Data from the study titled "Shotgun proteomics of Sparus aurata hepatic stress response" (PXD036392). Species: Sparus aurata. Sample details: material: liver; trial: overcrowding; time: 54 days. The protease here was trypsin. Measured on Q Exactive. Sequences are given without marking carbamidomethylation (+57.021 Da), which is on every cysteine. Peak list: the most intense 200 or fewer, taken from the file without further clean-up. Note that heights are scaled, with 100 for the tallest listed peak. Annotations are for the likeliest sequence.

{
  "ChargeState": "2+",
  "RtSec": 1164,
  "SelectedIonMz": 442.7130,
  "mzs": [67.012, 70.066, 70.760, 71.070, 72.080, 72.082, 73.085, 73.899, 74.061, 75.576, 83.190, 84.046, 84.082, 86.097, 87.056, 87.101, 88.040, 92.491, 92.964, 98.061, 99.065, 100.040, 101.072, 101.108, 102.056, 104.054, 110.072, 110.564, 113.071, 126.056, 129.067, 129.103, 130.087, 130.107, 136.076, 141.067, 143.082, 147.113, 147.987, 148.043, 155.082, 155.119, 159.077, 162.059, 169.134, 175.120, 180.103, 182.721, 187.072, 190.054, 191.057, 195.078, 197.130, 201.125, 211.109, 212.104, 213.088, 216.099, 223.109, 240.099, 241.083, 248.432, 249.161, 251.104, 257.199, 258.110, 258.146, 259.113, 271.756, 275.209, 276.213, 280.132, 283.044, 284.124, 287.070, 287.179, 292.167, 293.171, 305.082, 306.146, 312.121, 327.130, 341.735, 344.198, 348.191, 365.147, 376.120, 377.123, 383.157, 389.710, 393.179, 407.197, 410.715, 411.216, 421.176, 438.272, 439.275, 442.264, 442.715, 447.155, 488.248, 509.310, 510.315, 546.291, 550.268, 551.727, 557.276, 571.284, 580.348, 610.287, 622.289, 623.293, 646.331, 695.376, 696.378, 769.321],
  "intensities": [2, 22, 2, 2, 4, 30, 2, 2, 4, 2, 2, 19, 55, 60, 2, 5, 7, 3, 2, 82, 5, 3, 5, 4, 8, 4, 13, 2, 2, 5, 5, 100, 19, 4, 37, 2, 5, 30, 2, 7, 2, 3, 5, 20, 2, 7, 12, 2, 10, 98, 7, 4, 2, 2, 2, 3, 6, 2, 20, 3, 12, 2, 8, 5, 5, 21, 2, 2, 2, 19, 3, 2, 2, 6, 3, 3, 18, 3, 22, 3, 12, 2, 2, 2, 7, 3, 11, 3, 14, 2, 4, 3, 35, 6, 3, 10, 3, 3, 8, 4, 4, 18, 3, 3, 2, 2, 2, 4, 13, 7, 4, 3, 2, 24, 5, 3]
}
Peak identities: 129.103 is y_1-H2O+ | 190.054 is b_1+ | 84.082 is immonium K-NH3 | 136.076 is immonium Y | 410.715 is precursor-CH4SO++ | 147.113 is y_1+ | 695.376 is y_6+ | 305.082 is b_2+ | 258.110 is internal DAA | 162.059 is a_1+ | 130.087 is y_1-NH3+ | 275.209 is y_2+ | 509.310 is y_4+ | 383.157 is b_4-CH4SO+ | 580.348 is y_5+ | 241.083 is b_2-CH4SO+ | 312.121 is b_3-CH4SO+ | 376.120 is b_3+ | 438.272 is y_3+ | 442.715 is precursor++ | 88.040 is immonium D | 348.191 is y_6++ | 191.057 is b_1+ isotope | 411.216 is precursor-CH4SO++ isotope | 696.378 is y_6+ isotope | 257.199 is y_2-H2O+ | 101.108 is immonium K | 447.155 is b_4+ | 130.107 is y_1-H2O+ isotope | 104.054 is immonium M | 287.070 is b_2-H2O+ | 276.213 is y_2+ isotope | 510.315 is y_4+ isotope | 439.275 is y_3+ isotope | 377.123 is b_3+ isotope | 306.146 is internal AAY | 421.176 is internal DAAY | 259.113 is internal DAA isotope
Hits:
#1 [Acetyl]-M[Oxidation]DAAYKK, secure
Modifications: acetylation on the N-terminus and oxidation on M1; Elemental formula: C38H61N9O13S; Calculated mass: 883.4110 Da; Precursor error: +0.6 ppm; Matched intensity: 56%; Bonds covered: 6 of 6; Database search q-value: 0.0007; Source protein: Phenylalanine-4-hydroxylase (PAH, A0A671WTF0); Position in protein: 1-7; Organism: Sparus aurata; Precursor neutral mass: 883.411 Da; Residues the ladder does not order: none